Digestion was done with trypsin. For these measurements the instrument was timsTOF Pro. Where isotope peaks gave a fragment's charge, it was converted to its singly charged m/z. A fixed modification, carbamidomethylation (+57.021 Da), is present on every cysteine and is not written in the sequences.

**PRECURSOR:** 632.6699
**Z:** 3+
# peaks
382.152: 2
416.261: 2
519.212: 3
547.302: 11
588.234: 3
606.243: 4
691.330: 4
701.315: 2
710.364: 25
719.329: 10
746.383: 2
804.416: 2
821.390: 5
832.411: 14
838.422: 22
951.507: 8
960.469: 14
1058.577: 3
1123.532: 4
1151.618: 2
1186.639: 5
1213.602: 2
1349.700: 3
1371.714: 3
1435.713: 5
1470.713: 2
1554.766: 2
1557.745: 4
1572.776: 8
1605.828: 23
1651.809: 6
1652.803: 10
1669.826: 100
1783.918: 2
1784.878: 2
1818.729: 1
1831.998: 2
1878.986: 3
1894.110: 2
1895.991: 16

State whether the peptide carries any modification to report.
Yes (oxidation on M5).

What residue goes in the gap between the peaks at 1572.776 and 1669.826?
Gap: 97.050 | Match: proline (P) | Residue mass: 97.053

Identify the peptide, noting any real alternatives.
{"LIPHM(ox)HSIIQYMLQR": "99%"}

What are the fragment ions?
y3	416.261
y4	547.302
y5	710.364
y6	838.422
y7	951.507
y9	1151.618
y11	1435.713
y12	1572.776
y13	1669.826
b7	832.411
b9	1058.577
b10	1186.639
b11	1349.700
y6-NH3	821.390
y11-CH4SO	1371.714
y12-H2O	1554.766
y13-CH4SO	1605.828
y13-H2O	1651.809
y13-NH3	1652.803
a7	804.416
precursor	1895.991
PHM(ox) internal	382.152
PHM(ox)H internal	519.212
PHM(ox)HS internal	606.243
PHM(ox)HSI internal	719.329

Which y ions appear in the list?
y3, y4, y5, y6, y7, y9, y11, y12 and y13.

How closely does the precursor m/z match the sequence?
Expected m/z 632.6709; deviation -1.6 ppm.

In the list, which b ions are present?
b7, b9, b10 and b11.

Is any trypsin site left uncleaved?
None.